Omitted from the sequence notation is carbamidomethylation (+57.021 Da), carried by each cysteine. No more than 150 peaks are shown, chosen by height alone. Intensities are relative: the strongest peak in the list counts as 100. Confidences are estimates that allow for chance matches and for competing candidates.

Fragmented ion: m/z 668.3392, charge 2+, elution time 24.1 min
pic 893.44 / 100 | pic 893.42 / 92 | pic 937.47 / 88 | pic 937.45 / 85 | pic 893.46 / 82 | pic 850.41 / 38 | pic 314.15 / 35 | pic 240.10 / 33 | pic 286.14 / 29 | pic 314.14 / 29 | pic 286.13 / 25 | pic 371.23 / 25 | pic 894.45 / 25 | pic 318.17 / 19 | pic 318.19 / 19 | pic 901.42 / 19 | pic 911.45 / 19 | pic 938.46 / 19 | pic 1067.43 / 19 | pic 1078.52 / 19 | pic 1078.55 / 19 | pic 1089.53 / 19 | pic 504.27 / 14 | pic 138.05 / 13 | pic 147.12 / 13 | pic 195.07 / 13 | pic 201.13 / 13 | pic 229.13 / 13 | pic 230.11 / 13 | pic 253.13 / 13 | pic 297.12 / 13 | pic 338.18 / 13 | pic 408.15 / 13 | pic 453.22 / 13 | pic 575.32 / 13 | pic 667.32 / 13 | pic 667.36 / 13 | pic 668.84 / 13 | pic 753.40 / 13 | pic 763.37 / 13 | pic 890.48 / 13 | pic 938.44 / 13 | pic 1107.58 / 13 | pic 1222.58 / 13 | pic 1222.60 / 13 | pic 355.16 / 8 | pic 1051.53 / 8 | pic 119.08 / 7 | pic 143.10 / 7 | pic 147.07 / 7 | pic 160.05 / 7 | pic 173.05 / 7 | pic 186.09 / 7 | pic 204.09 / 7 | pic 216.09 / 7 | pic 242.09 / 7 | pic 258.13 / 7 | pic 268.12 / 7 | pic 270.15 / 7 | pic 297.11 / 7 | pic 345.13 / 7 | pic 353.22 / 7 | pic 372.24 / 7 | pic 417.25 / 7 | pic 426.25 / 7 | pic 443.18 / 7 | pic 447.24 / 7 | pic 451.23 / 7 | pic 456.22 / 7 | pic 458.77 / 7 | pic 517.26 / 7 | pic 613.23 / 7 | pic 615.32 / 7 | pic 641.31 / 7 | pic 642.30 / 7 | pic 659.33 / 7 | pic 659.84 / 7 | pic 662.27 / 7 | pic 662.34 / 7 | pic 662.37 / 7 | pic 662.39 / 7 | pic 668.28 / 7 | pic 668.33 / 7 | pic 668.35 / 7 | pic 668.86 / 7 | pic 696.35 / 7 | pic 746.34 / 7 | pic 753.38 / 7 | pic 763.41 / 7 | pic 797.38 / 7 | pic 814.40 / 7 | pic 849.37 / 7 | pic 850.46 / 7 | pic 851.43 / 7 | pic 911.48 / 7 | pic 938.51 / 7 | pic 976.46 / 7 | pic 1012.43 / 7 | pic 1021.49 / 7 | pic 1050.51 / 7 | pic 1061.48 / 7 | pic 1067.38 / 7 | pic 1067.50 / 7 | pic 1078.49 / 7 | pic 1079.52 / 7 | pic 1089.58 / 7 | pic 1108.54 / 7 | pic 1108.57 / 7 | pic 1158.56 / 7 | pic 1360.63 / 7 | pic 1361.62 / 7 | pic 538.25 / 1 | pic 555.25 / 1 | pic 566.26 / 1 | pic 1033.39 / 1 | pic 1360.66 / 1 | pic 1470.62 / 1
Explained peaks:
mz,ion
318.17,y3+ +NGK
417.25,y4+ +V
504.27,y5+ +S
575.32,y6+ +A
662.34,y7+ +S
763.37,y8+ +T
850.41,y9+ +S
937.45,y10+ +S
1050.51,y11+ +L
1107.58,y12+ +G
1222.60,y13+ +D
229.13,b2+ +LD
286.14,b3+ +G
746.34,y8-NH3+
517.26,y11-NH3++
1089.53,y12-H2O+
268.12,b3-H2O+
555.25,b6-H2O+
814.40,b9-H2O+
901.42,b10-H2O+
201.13,a2+
659.33,parent-H2O++
659.84,parent-NH3++
668.35,parent++
668.86,parent++ iso1
851.43,y9+ iso1
938.44,y10+ iso1
938.46,y10+ iso1
1051.53,y11+ iso1
1108.57,y12+ iso1
Ranking:
1. LDGLSSTSASVNGK (prob. 99%)
Chemical formula: C54H94N16O23
Monoisotopic mass: 1334.6678 Da
Mass error: -2.9 ppm
Intensity explained: 27%
Bonds covered: 11 of 13
Protein: Peroxidase (VitviT2T_010913, A0ABY9C964)
Protein positions: 154-167
Taxon: Vitis vinifera
Observed mass: 1334.664 Da

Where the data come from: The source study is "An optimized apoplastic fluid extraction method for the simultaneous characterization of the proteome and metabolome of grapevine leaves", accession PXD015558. The sample was sourced from Vitis vinifera. The sample: material: leaf apoplastic fluid; extract: apoplastic proteins, methanol/ammonium acetate precipitated, in-gel trypsin digest. Enzyme: trypsin. The experiment used TripleTOF 6600 as its mass spectrometer.